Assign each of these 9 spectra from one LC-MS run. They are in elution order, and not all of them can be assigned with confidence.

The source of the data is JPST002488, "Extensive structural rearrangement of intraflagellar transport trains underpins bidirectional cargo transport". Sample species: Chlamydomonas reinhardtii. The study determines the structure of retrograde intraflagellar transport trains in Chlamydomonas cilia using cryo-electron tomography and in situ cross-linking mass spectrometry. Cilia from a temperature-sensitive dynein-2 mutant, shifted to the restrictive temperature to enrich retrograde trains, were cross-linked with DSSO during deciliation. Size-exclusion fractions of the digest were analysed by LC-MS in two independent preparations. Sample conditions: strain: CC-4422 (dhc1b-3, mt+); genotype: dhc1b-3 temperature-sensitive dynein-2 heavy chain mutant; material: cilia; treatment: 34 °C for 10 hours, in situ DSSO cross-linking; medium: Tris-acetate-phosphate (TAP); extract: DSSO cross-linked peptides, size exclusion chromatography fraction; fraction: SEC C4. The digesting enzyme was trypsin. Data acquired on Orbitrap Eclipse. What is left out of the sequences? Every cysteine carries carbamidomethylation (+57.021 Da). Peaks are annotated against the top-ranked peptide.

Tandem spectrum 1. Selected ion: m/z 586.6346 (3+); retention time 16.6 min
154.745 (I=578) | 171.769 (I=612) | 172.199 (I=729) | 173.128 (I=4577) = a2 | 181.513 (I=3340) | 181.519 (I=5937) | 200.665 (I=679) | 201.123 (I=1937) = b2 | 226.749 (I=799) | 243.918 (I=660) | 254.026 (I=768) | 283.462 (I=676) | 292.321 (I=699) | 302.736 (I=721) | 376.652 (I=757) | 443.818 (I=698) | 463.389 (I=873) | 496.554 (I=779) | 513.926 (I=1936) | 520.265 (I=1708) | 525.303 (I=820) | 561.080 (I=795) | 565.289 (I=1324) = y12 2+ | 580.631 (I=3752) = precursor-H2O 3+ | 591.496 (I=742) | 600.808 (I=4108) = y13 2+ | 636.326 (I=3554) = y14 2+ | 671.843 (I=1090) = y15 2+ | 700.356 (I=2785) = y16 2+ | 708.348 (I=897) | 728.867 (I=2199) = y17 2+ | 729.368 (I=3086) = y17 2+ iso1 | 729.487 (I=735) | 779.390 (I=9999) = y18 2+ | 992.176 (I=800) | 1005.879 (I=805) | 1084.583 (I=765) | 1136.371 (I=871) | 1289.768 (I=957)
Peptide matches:
#1 SLTGGAAAGTTGDAAPAGRR (confidence 0.90)
Error: +0.2 ppm; Explained intensity: 55%; Protein's organism: Chlamydomonas reinhardtii; Precursor neutral mass: 1756.882 Da; Order taken from the database: S1-L2, G9-R20

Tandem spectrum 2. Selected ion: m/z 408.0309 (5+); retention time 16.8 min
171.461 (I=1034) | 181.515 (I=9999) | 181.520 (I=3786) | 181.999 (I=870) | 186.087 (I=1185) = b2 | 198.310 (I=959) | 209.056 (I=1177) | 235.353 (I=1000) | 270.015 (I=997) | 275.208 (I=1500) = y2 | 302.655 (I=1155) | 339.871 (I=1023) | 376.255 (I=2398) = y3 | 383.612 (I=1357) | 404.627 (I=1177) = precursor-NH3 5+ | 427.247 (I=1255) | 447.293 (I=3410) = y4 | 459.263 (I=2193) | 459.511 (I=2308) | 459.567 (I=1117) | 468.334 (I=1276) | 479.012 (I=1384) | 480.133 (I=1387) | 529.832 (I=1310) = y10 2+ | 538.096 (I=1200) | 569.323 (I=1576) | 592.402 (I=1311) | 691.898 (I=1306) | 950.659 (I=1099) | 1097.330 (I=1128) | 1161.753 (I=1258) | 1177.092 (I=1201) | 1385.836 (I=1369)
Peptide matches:
#1 ANQQNHTALLKVDGVATKK (confidence 0.90)
Error: +0.3 ppm; Explained intensity: 19%; Protein's organism: Chlamydomonas reinhardtii; Precursor neutral mass: 2035.118 Da; Order taken from the database: A1-N2, Q3-L9, L10-V15

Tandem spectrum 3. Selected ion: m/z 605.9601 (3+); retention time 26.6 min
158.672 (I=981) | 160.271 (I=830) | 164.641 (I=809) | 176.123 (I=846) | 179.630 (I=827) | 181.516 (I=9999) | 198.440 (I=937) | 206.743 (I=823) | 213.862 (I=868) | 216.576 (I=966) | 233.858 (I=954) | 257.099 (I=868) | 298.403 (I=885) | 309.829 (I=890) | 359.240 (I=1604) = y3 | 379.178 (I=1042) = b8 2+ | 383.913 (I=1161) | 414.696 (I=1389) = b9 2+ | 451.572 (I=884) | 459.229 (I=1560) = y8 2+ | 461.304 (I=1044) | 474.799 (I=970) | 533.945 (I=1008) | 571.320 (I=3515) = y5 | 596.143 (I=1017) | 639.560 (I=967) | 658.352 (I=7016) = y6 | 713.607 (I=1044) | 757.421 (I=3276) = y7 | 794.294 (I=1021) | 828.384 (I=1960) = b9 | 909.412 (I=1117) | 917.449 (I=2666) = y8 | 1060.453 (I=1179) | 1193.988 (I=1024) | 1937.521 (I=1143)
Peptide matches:
#1 DKQGDAAAAACVSPDAIR (confidence 0.90)
Error: +0.2 ppm; Explained intensity: 41%; Protein's organism: Chlamydomonas reinhardtii; Precursor neutral mass: 1814.858 Da; Order taken from the database: D1-A8, P14-D15, A16-R18

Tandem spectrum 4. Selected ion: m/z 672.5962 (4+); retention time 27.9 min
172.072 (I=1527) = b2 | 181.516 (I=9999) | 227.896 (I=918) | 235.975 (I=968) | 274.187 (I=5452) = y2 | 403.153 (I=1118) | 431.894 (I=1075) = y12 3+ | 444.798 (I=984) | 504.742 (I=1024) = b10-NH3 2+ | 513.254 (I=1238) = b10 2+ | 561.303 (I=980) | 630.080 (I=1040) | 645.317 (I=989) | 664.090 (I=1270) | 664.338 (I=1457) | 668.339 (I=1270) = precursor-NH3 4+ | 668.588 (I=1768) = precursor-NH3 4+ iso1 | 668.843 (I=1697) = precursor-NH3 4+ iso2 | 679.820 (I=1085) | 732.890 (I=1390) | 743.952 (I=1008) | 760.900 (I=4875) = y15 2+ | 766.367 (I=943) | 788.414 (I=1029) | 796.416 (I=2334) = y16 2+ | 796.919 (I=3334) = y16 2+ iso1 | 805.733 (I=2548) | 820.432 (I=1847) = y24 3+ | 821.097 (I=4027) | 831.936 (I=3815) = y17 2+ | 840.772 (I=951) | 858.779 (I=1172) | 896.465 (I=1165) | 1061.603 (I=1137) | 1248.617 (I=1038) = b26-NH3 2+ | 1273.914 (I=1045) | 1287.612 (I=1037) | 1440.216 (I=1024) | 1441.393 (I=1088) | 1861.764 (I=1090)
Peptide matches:
#1 NGGPTNIDKQAAGGLAGHLDRSPADVR (confidence 0.90)
Error: +0.8 ppm; Explained intensity: 44%; Protein's organism: Chlamydomonas reinhardtii; Precursor neutral mass: 2686.356 Da; Order taken from the database: N1-G2, P4-Q10, G13-L15, A16-D25, V26-R27

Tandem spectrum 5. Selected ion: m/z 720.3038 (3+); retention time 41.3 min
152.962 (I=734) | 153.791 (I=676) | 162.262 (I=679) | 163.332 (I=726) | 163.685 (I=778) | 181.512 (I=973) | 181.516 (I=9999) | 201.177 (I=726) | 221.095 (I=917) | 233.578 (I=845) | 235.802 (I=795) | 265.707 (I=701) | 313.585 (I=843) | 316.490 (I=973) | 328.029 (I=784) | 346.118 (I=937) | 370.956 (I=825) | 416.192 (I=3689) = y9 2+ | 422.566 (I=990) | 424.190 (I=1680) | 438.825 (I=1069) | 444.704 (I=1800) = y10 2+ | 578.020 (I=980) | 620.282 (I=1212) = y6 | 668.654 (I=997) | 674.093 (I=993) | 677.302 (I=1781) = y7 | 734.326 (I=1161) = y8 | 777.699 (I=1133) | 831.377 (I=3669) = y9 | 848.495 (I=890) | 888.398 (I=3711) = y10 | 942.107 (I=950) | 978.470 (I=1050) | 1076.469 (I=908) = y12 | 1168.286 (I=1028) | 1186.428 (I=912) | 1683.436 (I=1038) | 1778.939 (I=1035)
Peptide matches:
#1 SMSGTTSLNGM(ox)GMGPGGGGAMER (confidence 0.45)
#2 SM(ox)SGTTSLNGMGMGPGGGGAMER (confidence 0.40)
#3 SMSGTTSLNGMGM(ox)GPGGGGAMER (confidence 0.05)
The peaks do not settle the modification site.
Protein's organism: Chlamydomonas reinhardtii; Precursor neutral mass: 2157.890 Da

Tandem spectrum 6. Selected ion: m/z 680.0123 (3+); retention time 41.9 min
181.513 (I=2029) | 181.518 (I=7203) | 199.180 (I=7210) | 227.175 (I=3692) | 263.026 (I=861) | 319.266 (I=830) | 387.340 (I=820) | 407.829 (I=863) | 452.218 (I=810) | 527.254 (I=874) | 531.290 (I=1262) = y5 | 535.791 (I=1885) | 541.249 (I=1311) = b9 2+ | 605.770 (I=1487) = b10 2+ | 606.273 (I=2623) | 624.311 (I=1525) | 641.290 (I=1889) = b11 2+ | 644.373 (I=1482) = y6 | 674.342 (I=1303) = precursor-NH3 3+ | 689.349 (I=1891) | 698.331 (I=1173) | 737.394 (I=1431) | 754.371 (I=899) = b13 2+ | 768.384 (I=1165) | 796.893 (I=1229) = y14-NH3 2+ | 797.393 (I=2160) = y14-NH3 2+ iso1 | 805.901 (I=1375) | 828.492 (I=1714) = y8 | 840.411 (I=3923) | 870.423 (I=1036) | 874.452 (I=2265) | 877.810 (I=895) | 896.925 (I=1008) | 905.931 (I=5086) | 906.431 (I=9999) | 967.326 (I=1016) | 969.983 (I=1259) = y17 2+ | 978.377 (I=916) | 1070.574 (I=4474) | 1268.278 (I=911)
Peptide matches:
#1 VSIEDRDEHEAILDLAGR (confidence 0.90)
Error: +1.2 ppm; Explained intensity: 19%; Protein's organism: Chlamydomonas reinhardtii; Precursor neutral mass: 2037.015 Da; Order taken from the database: S2-H9, D14-R18
Further peaks fit a co-eluting peptide: LIMSGSASGYPVHISQYAR [z=3] - b2 227.175, y5 624.311, y6 737.394, y7 874.452, y9 1070.574

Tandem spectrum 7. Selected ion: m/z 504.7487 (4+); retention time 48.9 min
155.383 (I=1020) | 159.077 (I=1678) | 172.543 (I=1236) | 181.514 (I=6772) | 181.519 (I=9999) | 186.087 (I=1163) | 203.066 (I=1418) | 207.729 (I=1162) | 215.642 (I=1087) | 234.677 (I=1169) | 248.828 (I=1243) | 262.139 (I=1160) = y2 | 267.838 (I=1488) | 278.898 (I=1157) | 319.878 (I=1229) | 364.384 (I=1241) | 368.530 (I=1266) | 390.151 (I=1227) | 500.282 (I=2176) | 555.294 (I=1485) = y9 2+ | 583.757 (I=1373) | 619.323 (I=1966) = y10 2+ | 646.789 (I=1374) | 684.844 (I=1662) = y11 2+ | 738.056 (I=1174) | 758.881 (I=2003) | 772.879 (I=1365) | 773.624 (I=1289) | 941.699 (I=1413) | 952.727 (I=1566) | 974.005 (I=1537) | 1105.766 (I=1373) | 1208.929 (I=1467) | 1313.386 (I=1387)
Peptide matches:
#1 LSDANFMQSLKEFDKDK (confidence 0.90)
Error: -0.6 ppm; Explained intensity: 10%; Protein's organism: Chlamydomonas reinhardtii; Precursor neutral mass: 2014.966 Da; Order taken from the database: L1-F6, S9-K15, D16-K17

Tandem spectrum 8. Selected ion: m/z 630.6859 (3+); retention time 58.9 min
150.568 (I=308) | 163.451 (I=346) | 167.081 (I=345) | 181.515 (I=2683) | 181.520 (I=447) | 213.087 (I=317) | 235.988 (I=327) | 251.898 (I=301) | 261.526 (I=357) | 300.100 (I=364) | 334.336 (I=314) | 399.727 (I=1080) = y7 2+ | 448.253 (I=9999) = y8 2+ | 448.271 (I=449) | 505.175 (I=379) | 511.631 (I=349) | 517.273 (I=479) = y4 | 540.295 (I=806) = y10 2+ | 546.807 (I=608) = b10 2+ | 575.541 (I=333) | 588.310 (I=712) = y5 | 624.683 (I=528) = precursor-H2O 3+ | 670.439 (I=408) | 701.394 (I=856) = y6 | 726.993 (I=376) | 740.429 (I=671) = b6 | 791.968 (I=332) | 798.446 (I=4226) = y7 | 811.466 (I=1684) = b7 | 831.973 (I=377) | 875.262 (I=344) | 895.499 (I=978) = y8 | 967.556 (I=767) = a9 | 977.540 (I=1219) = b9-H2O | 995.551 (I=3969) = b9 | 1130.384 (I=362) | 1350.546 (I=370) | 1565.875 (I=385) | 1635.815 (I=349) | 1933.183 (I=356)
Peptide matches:
#1 DLLRLEAPSPPLADVQR (confidence 0.90)
Error: -0.6 ppm; Explained intensity: 72%; Protein's organism: Chlamydomonas reinhardtii; Precursor neutral mass: 1889.036 Da; Order taken from the database: D1-E6, P8-S9, D14-R17

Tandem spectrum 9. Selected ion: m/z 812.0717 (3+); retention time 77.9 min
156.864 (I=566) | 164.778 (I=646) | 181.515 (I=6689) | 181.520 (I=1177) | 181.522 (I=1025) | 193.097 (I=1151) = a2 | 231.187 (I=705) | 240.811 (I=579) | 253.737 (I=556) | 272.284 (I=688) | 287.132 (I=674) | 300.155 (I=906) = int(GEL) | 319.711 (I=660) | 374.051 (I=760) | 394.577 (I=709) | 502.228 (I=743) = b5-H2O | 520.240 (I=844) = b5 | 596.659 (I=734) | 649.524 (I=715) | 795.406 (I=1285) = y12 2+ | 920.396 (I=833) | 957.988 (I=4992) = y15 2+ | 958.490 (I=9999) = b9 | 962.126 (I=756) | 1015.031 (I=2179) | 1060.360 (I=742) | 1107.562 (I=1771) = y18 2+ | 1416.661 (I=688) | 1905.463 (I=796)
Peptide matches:
#1 GYGELPLDLPLERWDDYQVR (confidence 0.60)
Precursor neutral mass: 2433.193 Da